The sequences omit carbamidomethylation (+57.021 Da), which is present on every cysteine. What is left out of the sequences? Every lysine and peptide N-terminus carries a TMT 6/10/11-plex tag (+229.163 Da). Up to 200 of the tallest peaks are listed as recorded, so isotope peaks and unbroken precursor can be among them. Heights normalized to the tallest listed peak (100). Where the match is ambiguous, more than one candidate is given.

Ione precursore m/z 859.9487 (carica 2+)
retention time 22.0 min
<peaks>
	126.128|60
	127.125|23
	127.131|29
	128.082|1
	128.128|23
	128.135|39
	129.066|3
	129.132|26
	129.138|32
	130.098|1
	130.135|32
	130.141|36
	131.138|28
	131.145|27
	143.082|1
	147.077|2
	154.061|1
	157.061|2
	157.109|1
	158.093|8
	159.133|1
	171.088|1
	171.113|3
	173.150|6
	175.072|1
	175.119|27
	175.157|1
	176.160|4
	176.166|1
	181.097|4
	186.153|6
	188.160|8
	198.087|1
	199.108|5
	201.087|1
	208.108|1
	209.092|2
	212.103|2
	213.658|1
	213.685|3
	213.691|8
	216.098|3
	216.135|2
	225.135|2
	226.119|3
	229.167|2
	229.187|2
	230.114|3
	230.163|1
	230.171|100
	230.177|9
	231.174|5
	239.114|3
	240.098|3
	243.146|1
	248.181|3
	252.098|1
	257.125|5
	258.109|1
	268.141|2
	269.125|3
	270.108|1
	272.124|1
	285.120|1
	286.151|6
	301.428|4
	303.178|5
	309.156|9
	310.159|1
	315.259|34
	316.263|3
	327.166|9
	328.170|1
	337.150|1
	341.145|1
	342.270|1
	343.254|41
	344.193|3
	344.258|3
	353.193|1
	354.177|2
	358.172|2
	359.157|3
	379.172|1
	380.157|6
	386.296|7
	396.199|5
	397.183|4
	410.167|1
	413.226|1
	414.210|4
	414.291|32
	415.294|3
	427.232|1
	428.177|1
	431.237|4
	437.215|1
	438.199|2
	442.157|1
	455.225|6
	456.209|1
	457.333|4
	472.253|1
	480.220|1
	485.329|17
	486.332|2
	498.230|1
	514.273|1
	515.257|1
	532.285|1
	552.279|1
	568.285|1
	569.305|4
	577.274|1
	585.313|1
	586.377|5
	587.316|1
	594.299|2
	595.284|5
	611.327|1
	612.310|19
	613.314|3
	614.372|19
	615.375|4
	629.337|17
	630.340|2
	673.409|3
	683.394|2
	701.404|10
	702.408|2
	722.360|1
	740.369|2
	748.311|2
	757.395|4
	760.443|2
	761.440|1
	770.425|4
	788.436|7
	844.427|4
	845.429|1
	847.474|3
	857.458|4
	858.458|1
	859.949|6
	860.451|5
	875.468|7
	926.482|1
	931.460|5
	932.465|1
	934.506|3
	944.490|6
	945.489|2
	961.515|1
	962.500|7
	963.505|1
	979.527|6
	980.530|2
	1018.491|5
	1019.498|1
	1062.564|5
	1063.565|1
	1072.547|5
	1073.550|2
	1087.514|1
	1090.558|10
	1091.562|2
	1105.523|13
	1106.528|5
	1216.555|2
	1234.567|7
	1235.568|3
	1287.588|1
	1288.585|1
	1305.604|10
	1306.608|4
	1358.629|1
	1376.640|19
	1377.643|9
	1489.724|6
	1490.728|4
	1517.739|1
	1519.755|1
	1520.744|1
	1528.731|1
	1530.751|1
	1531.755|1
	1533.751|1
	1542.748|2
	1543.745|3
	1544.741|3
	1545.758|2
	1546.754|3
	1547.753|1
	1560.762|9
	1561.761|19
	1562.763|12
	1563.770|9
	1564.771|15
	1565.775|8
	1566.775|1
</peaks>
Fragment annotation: y1+ +R 175.119, y2+ +Q 303.178, y3+ +Q 431.237, y4+ +T 532.285, y5+ +P 629.337, y6+ +Q 757.395, y7+ +S 844.427, y8+ +S 931.460, y9+ +S 1018.491, y10+ +S 1105.523, y11+ +E 1234.567, y12+ +A 1305.604, y13+ +A 1376.640, b1+ +L 343.254, b2+ +A 414.291, b3+ +A 485.329, b4+ +E 614.372, b5+ +S 701.404, b6+ +S 788.436, b7+ +S 875.468, b8+ +S 962.500, b9+ +Q 1090.558, y1-H2O+ 157.109, y1-NH3+ 158.093, y2-NH3+ 286.151, y3-H2O+ 413.226, y3-NH3+ 414.210, y4-H2O+ 514.273, y4-NH3+ 515.257, y5-H2O+ 611.327, y5-NH3+ 612.310, y6-NH3+ 740.369, y10-H2O+ 1087.514, y11-H2O+ 1216.555, y12-H2O+ 1287.588, y13-H2O+ 1358.629, b5-H2O+ 683.394, b6-H2O+ 770.425, b7-H2O+ 857.458, b8-H2O+ 944.490, b9-H2O+ 1072.547, a1+ 315.259, a2+ 386.296, a3+ 457.333, a4+ 586.377, a5+ 673.409, a6+ 760.443, a7+ 847.474, a8+ 934.506, a9+ 1062.564, precursor++ 859.949, int. AA 143.082, int. SS-CO 147.077, int. SS-H2O 157.061, int. PT-CO 171.113, int. SS 175.072, int. PT-H2O 181.097, int. SQ-H2O 198.087, int. PT 199.108, int. AE 201.087, int. TQ-H2O 212.103, int. SQ 216.098, int. QP 226.119, int. TQ 230.114, int. QQ 257.125, int. AAE 272.124, int. QPT-H2O 309.156, int. QPT 327.166, int. TQQ 358.172, int. AAES 359.157, int. QPTQ 455.225, whole tag 230.171, reporter ion 126.128, reporter ion 127.125, reporter ion 127.131, reporter ion 128.128, reporter ion 128.135, reporter ion 129.132, reporter ion 129.138, reporter ion 130.135, reporter ion 130.141, reporter ion 131.138, reporter ion 131.145, whole tag iso1 231.174, int. QPT-H2O iso1 310.159, a1+ iso1 316.263, int. QPT iso1 328.170, b1+ iso1 344.258, b2+ iso1 415.294, b3+ iso1 486.332, y5-NH3+ iso1 613.314, b4+ iso1 615.375, y5+ iso1 630.340, b5+ iso1 702.408, a6+ iso1 761.440, y7+ iso1 845.429, b7-H2O+ iso1 858.458, precursor++ iso1 860.451, y8+ iso1 932.465, b8-H2O+ iso1 945.489, b8+ iso1 963.505, y9+ iso1 1019.498, a9+ iso1 1063.565, b9-H2O+ iso1 1073.550, b9+ iso1 1091.562, y10+ iso1 1106.528, y11+ iso1 1235.568, y12-H2O+ iso1 1288.585, y12+ iso1 1306.608, y13+ iso1 1377.643
Candidate: LAAESSSSQPTQQR
Confidence: firm
Molecular formula: C67[13C]4H120N21[15N]O27
Monoisotopic mass: 1717.8798 Da
Mass error: +1.8 ppm
Cleavages seen: 13 of 13
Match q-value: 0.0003
Source protein: Dystrobrevin alpha (Dtna, Q9D2N4)
Residues whose order the peaks leave open: none

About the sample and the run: The sample analysed here came from Mus musculus. Protease for the digest: trypsin. Tandem mass spectra were obtained on Q Exactive HF by means of HCD fragmentation.